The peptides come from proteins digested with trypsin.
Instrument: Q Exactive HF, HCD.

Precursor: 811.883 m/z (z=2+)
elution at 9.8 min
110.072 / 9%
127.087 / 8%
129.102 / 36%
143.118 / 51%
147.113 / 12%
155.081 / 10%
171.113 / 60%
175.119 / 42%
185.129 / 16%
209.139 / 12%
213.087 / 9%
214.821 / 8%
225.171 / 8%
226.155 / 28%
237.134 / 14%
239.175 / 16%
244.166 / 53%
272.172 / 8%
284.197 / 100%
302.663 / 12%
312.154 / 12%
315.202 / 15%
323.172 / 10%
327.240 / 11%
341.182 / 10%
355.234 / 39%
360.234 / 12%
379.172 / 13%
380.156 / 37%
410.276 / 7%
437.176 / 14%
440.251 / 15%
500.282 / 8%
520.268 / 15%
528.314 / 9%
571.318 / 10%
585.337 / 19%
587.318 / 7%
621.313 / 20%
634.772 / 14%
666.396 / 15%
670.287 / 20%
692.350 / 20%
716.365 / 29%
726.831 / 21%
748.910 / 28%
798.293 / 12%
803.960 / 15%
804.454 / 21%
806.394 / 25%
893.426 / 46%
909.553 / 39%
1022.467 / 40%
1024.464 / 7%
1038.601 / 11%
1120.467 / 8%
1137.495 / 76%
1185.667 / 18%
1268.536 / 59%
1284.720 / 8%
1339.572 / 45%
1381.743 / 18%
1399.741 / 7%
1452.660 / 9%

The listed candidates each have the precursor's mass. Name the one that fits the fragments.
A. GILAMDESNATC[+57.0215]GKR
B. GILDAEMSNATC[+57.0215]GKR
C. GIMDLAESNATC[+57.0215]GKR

Answer: A
Matched b and y ions by option: 18 for A, 14 for B and 11 for C.

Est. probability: 99%
Assigned peaks:
- 284.197: b3
- 1137.495: y10
- 171.113: b2
- 1268.536: y11
- 143.118: a2
- 893.426: y8
- 1339.572: y12
- 175.119: y1
- 1022.467: y9
- 355.234: b4
- 806.394: y7
- 726.831: y13 2+
- 621.313: y5
- 670.287: y12 2+
- 692.350: y6
- 185.129: internal-LA
- 520.268: y4
- 634.772: y11 2+
- 360.234: y3
- 327.240: a4
- 1452.660: y13
- 1120.467: y10-NH3